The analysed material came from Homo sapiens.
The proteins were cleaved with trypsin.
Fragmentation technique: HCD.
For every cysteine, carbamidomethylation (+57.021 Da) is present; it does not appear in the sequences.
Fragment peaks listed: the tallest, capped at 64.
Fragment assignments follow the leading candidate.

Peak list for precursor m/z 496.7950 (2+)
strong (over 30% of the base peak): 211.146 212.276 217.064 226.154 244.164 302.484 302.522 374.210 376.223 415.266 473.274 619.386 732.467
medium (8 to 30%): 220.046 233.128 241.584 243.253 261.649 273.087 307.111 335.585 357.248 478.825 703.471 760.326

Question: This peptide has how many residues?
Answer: Number of residues: 8.

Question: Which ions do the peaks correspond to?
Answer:
| m/z | ion |
|---|---|
| 244.164 | y2+ |
| 357.248 | y3+ |
| 619.386 | y5+ |
| 732.467 | y6+ |
| 415.266 | y7++ |
| 374.210 | b3+ |
| 226.154 | y2-H2O+ |
| 233.128 | a2+ |
| 376.223 | internal LYV |

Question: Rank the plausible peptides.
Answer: YPLYVIPK (prob. 0.99)